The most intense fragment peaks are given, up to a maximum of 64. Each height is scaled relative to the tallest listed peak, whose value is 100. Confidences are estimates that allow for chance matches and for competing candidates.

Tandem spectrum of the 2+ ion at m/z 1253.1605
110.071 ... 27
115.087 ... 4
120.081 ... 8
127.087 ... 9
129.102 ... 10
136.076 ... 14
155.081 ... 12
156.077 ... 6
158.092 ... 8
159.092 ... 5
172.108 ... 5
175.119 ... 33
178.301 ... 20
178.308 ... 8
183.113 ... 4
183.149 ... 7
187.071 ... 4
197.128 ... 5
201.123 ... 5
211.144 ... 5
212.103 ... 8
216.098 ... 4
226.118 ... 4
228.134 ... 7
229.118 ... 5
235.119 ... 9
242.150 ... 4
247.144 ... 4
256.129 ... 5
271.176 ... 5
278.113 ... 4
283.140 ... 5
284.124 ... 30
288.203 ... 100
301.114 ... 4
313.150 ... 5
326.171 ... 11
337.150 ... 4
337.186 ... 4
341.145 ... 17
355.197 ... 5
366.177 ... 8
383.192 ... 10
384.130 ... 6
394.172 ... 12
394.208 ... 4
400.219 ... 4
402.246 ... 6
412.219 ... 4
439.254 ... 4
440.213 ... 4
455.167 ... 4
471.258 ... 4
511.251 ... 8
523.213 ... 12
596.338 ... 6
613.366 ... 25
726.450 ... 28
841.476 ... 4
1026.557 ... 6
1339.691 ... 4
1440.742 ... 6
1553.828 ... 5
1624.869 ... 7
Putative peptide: EAGPGEVQIALTNAQGQDIPIDIR
Est. probability: 90%
Modifications: none | Error: +7.7 ppm | Matched intensity: 69% | Bond coverage: 10 of 23 | From protein: Calponin-homology (CH) domain-containing protein (O3P69_012876, A0AAW0TUK1) | Protein's organism: Scylla paramamosain | Measured neutral mass: 2504.306 Da
Peak identities:
  288.203 y2
  175.119 y1
  284.124 PGE internal
  726.450 y6
  613.366 y5
  341.145 GPGE internal
  394.172 b5-H2O
  155.081 GP internal
  523.213 b6-H2O
  326.171 DIP internal
  383.192 PGEV internal
  127.087 GP-CO internal
  212.103 GPG internal
  511.251 PGEVQ internal
  158.092 y1-NH3
  228.134 VQ internal
  183.149 IP-CO internal
  1624.869 y15
  596.338 y5-NH3
  1026.557 y9
  1440.742 y13
  271.176 y2-NH3
  211.144 IP internal
  201.123 EV-CO internal
  1553.828 y14
  283.140 AGPG internal
  229.118 EV internal
  301.114 GQD internal
  841.476 y7
  1339.691 y12
  216.098 TN internal
  400.219 ALTN internal
  337.150 b4-H2O
  226.118 AGP internal
  187.071 GE internal
  439.254 DIPI internal
  242.150 QI internal

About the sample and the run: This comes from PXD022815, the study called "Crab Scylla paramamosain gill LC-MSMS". The sample derives from Scylla paramamosain. The protein sample was treated with trypsin for digestion. The instrument was Orbitrap Fusion Lumos, and the fragmentation method was HCD.